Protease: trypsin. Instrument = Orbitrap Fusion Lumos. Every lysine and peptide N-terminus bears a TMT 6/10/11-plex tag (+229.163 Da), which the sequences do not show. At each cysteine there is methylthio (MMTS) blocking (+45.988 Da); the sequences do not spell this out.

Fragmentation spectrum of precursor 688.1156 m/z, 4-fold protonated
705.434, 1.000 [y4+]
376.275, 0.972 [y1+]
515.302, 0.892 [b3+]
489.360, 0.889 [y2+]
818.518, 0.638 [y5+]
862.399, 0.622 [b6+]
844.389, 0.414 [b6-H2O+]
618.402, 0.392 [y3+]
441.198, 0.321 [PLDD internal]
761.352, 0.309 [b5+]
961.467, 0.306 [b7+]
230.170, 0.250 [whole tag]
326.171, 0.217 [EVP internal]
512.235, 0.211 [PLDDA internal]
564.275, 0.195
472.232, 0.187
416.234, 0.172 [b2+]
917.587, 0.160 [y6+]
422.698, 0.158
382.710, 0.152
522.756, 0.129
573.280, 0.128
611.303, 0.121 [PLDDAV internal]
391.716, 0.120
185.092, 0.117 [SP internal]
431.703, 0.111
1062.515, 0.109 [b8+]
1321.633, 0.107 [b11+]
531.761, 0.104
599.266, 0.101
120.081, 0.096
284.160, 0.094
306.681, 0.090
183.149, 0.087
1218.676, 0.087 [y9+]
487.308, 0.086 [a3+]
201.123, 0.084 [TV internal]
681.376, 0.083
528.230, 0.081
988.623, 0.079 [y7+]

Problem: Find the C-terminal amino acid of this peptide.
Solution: K = lysine.

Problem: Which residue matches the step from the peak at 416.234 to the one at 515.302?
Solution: They sit 99.068 apart, and that matches valine (V) (residue mass 99.068).

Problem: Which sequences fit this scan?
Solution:
1. GEVPCTVTTASPLDDAVLSELK [0.99]

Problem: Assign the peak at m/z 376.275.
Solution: For m/z 376.275, the assignment is y1+: the last residue (K), charge 1+.

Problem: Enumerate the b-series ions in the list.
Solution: b2, b3, b5, b6, b7, b8 and b11.